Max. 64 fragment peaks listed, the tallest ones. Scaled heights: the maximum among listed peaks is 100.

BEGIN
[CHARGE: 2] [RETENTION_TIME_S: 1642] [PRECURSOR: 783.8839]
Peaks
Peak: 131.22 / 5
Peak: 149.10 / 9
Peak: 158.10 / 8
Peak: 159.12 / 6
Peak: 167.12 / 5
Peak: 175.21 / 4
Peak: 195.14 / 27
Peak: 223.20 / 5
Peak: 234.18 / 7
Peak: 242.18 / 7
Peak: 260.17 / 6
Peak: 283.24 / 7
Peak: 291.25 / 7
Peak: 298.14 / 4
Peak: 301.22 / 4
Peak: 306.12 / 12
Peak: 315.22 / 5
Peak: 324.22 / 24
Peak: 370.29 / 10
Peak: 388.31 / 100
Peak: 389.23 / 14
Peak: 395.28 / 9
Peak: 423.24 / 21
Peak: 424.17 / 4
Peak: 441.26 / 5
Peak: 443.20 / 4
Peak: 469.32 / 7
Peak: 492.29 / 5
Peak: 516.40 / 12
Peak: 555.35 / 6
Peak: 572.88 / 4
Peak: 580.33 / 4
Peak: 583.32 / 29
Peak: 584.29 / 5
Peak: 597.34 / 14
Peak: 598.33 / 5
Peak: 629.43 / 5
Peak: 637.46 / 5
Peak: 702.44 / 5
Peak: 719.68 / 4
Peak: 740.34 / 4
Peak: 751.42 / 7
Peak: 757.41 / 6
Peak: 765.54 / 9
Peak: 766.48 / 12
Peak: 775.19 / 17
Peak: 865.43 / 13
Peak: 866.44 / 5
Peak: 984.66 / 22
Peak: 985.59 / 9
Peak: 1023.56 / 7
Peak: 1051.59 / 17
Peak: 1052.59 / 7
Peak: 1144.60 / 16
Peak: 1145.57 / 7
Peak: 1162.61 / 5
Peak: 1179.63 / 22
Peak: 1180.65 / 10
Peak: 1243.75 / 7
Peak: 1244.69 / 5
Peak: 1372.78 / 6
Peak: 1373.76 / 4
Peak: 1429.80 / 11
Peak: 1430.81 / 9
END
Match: HGEVC[+57.0215]PANWKPGSK
P(correct): 99%
Mods: carbamidomethylation on C5
Error: +7.9 ppm
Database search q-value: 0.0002
Protein match: thioredoxin-dependent peroxiredoxin (Tb09.160.4250, Q38EX8)
Protein positions: 169-182
Peak identities: 167.12 [a2], 195.14 [b2], 234.18 [y2], 291.25 [y3], 306.12 [b3-H2O], 324.22 [b3], 370.29 [y4-H2O], 388.31 [y4], 389.23 [y4 iso1], 395.28 [a4], 423.24 [b4], 424.17 [b4 iso1], 516.40 [y5], 555.35 [a5], 572.88 [y10^2], 583.32 [b5], 584.29 [b5 iso1], 702.44 [y6], 751.42 [b7], 775.19 [prec-H2O^2], 865.43 [b8], 866.44 [b8 iso1], 984.66 [y9], 985.59 [y9 iso1], 1023.56 [a9], 1051.59 [b9], 1052.59 [b9 iso1], 1144.60 [y10], 1145.57 [y10 iso1], 1162.61 [b10-NH3], 1179.63 [b10], 1180.65 [b10 iso1], 1243.75 [y11], 1244.69 [y11 iso1], 1372.78 [y12], 1373.76 [y12 iso1], 1429.80 [y13], 1430.81 [y13 iso1]

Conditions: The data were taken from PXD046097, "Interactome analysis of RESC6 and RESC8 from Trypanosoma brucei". The sample was obtained from Trypanosoma brucei. Biotin labelling (100 µM, 20 min), mitochondrial isolation, streptavidin bead pulldown, SDS-aided on-bead precipitation and trypsin digestion; nano-LC on a 65 cm CSH C18 column, Orbitrap Fusion Lumos, DDA with HCD and ion trap MS2. Digestion enzyme: trypsin. The measurements used Orbitrap Fusion Lumos as the mass spectrometer and HCD for fragmentation. Expect fragment mass errors of up to 0.5 m/z.